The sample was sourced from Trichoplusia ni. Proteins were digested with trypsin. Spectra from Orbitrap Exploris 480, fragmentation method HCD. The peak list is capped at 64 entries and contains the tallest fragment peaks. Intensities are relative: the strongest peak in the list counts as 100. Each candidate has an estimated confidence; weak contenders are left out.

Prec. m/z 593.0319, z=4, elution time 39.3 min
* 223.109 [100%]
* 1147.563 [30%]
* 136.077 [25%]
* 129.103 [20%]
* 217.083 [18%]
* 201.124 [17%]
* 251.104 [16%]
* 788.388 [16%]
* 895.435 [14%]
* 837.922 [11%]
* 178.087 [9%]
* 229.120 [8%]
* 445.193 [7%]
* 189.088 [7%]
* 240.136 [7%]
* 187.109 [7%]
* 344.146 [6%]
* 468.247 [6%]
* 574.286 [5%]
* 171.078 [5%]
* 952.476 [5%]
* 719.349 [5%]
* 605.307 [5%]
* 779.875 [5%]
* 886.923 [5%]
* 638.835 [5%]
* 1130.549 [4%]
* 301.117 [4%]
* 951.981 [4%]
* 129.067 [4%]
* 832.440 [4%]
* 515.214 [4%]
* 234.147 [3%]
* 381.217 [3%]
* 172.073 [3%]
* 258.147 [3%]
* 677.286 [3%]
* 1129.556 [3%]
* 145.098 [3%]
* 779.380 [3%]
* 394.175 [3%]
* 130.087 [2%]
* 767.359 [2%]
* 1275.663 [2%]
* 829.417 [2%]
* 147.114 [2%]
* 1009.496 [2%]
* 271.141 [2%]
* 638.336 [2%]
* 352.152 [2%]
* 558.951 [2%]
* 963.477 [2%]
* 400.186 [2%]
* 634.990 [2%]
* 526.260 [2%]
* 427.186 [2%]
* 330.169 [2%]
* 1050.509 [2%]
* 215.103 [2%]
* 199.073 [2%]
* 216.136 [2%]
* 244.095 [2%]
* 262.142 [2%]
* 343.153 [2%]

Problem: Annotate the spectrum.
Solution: a2+ 223.109 | y10+ 1147.563 | imm(Y) 136.077 | y1-H2O+ 129.103 | int TD 217.083 | int DI-CO 201.124 | b2+ 251.104 | y14++ 788.388 | y16++ 895.435 | y15++ 837.922 | int DI 229.120 | int TDID 445.193 | int TD-CO 189.088 | int EK-H2O 240.136 | int DV-CO 187.109 | int DID 344.146 | y4+ 468.247 | y10++ 574.286 | y17++ 13C 952.476 | y6+ 719.349 | y5+ 605.307 | y14-NH3++ 779.875 | y16-NH3++ 886.923 | y10-NH3+ 1130.549 | int GNE 301.117 | y17++ 951.981 | y7+ 832.440 | y2+ 234.147 | y3+ 381.217 | int GN 172.073 | int EK 258.147 | b6-H2O+ 677.286 | y10-H2O+ 1129.556 | y14-H2O++ 779.380 | y1-NH3+ 130.087 | y11+ 1275.663 | y15-NH3++ 829.417 | y1+ 147.114 | y18++ 1009.496 | int VGN 271.141 | y11++ 638.336 | b3+ 352.152 | y15+++ 558.951 | y8+ 963.477 | int VGNE 400.186 | y17+++ 634.990 | int TDI 330.169 | y9+ 1050.509 | int DV 215.103 | int TD-H2O 199.073 | y2-H2O+ 216.136 | int NE 244.095

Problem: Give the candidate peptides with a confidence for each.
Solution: SYTDIDVGNEKPSMLNHSFSK
Posterior probability: 0.99
Other possibilities: none

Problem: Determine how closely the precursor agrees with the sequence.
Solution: Error in ppm: -0.9 (calculated m/z 593.0324).

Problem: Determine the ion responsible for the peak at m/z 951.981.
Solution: What appears at m/z 951.981 is y17++, namely the last 17 residues (IDVGNEKPSMLNHSFSK), charge 2+.